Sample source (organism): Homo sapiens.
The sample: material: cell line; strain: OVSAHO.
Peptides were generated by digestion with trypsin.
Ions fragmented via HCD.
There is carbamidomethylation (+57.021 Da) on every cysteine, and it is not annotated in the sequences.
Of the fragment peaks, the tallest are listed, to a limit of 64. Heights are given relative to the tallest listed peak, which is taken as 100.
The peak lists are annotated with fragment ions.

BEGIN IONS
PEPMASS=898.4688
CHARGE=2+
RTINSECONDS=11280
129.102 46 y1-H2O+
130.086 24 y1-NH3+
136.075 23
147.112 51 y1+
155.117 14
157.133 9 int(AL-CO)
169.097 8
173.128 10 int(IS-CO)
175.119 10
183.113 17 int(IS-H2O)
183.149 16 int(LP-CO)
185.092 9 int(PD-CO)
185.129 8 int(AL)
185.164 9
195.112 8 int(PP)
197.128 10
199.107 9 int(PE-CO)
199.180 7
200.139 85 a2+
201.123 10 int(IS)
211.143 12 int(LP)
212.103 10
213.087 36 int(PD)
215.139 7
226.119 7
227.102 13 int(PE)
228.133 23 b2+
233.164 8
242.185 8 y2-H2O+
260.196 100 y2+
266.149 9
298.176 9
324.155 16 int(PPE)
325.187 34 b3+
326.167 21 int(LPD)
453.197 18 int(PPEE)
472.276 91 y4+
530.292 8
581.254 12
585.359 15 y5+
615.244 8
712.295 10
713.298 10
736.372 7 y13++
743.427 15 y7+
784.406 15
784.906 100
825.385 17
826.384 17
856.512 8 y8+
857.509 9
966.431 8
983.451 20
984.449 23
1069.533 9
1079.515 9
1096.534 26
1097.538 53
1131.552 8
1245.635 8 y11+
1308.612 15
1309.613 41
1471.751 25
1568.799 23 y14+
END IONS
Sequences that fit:
  NLPPEEQ[Deamidated]MISALPDIK | good, 85%
Theoretical neutral mass: 1794.9074 Da
Cleavages seen: 9 of 15
Protein: Protein phosphatase 1G (PPM1G, O15355)
Species: Homo sapiens